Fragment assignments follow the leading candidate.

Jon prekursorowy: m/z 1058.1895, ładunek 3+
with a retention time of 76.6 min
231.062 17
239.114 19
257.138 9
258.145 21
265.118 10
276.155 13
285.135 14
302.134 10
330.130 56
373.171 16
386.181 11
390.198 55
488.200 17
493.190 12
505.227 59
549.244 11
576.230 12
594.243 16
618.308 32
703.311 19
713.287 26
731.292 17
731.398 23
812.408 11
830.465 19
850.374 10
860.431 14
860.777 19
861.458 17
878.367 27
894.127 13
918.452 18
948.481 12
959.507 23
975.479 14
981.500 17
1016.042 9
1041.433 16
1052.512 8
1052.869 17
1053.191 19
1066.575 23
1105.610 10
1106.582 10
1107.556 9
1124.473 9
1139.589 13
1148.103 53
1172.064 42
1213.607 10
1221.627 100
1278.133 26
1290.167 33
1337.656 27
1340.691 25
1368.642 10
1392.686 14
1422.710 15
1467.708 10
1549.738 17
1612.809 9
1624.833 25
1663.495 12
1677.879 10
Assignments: y2 at 276.155, y3 at 390.198, y4 at 505.227, y5 at 618.308, y6 at 731.398, y7 at 830.465, y8 at 959.507, y11 at 1337.656, y13 at 1549.738, y17++ at 1016.042, y18++ at 1066.575, y19++ at 1148.103, y20++ at 1221.627, y21++ at 1290.167, y22++ at 1340.691, y23+++ at 948.481, y24+++ at 981.500, b2 at 231.062, b3 at 330.130, b4 at 493.190, b5 at 594.243, b6 at 731.292, b7 at 878.367, b8 at 1041.433, b11 at 1368.642, b12 at 1467.708, b13++ at 812.408, b15++ at 918.452, b16++ at 975.479, b19++ at 1172.064, b21++ at 1278.133, y2-H2O at 258.145, y3-NH3 at 373.171, y4-NH3 at 488.200, y19-NH3++ at 1139.589, b5-H2O at 576.230, b6-H2O at 713.287, b9-H2O at 1124.473, a3 at 302.134, a7 at 850.374, precursor-NH3+++ at 1052.512, internal TH at 239.114, internal HF-CO at 257.138, internal YT at 265.118, internal HF at 285.135, internal THF at 386.181, internal YTHF at 549.244
Best candidate: DDVYTHFYTLIVRPDNTYEVLIDNEK
Conf.: 99%
Intensity explained: 81%
Source protein: Calreticulin (Calr, P29413)
Protein positions: 165-190
Taxon: Drosophila melanogaster

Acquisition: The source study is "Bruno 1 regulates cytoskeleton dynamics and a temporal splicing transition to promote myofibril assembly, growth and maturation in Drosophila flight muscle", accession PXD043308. This one is from Drosophila melanogaster. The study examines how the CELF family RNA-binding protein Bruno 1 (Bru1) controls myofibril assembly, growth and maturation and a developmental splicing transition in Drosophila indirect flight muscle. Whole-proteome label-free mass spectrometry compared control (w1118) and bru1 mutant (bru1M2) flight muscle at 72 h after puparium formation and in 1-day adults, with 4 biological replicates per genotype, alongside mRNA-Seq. The sample: material: flight muscle. Digestion enzyme: trypsin. Data were collected with HCD fragmentation on Q Exactive HF.